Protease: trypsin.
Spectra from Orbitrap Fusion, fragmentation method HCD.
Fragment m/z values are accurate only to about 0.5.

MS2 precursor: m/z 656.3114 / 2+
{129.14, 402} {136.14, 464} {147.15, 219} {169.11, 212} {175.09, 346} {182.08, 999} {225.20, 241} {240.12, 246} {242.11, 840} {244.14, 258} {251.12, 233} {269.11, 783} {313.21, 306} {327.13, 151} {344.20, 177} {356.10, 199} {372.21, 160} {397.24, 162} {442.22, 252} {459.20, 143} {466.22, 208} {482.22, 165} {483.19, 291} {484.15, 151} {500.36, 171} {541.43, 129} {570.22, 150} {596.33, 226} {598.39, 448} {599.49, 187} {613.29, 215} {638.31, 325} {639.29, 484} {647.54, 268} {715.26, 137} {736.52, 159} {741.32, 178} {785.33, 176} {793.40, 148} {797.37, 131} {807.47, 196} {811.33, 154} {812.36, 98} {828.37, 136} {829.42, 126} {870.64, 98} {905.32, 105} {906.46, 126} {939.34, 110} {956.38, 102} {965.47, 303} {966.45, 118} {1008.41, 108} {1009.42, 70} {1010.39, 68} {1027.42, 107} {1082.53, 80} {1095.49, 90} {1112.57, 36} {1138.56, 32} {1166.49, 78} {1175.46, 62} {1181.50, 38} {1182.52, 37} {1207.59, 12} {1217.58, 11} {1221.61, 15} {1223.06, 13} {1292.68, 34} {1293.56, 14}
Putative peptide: IQAEK[Carbamyl]SQQSSY
Probability correct: 0.90
Next best: none close
Modifications: carbamylation on K5; Elemental formula: C54H86N16O22; Precursor error: -1.5 ppm; Backbone bonds with an ion: 8 of 10; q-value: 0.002; Neutral mass: 1310.608 Da; Order not fixed by the main ion series: I1-Q2, S6-Q7
Explained peaks: 182.08 is y1 +Y; 269.11 is y2 +S; 356.10 is y3 +S; 484.15 is y4 +Q; 500.36 is y8^2; 242.11 is b2 +IQ; 313.21 is b3 +A; 442.22 is b4 +E; 613.29 is b5 +K[Carbamyl]; 828.37 is b7 +SQ; 956.38 is b8 +Q; 251.12 is y2-18; 466.22 is y4-18; 1181.50 is y10-17; 225.20 is b2-17; 596.33 is b5-17; 811.33 is b7-17; 1112.57 is b10-18; 647.54 is parent-18^2; 136.14 is Imm-Y; 812.36 is b7-17 M+1